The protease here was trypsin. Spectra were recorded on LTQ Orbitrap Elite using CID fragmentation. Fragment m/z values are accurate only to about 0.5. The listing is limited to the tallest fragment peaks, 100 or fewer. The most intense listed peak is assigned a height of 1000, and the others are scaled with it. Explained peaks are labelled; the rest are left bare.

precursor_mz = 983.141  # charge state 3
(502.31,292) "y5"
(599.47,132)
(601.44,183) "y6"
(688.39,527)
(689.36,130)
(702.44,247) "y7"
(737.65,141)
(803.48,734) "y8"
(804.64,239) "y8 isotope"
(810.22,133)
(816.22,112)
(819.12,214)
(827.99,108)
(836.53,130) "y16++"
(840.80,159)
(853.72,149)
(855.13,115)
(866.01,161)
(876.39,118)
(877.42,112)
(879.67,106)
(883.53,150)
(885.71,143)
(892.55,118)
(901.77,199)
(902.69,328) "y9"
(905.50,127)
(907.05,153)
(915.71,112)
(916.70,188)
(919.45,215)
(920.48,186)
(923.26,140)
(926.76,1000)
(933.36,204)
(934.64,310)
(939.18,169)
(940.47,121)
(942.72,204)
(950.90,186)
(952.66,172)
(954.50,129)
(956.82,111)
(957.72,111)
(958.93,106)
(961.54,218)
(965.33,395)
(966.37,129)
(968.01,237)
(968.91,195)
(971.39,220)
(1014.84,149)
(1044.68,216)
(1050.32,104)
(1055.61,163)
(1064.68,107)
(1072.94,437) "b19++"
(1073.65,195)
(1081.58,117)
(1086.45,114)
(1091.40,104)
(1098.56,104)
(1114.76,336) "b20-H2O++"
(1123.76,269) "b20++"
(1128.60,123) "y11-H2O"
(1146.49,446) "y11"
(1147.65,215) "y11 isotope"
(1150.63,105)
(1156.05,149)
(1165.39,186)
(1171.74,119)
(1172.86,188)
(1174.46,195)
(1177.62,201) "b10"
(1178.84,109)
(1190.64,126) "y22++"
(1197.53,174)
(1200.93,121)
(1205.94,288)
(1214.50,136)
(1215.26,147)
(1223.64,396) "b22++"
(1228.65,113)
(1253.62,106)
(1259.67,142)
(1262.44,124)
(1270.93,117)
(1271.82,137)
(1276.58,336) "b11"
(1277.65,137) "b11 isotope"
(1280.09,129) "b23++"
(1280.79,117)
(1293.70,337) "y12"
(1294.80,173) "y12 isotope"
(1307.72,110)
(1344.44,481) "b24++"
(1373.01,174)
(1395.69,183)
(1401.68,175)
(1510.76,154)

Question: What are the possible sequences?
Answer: GYTFVSHQQEVGTGYFDEVTTVIQGGK
Confidence: 0.99